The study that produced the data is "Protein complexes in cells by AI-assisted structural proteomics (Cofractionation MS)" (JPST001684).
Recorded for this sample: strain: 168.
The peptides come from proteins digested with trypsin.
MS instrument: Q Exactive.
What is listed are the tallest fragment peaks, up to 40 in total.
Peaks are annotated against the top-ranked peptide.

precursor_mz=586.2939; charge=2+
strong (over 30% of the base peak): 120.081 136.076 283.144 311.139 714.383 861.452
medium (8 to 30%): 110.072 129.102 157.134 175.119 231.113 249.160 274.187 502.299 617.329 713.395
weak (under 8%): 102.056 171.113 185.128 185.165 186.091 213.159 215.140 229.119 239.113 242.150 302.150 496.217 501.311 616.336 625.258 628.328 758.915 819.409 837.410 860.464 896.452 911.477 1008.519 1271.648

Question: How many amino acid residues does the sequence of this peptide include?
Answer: Residue count: 9.

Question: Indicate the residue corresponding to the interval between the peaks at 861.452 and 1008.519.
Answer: With a residue mass of 147.068, phenylalanine (F) matches the gap of 147.067.

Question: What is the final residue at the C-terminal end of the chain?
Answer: R, that is, arginine.

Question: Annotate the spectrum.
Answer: {"175.119": "y1 +R", "274.187": "y2 +V", "502.299": "y4 +VQ[Deamidated]", "617.329": "y5 +D", "714.383": "y6 +P", "861.452": "y7 +F", "1008.519": "y8 +F", "311.139": "b2 +YF", "283.144": "a2", "229.119": "int. VQ[Deamidated]", "120.081": "imm. F", "136.076": "imm. Y"}

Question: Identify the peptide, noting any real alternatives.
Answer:
#1 YFFPDVQ[Deamidated]VR (high, 98%)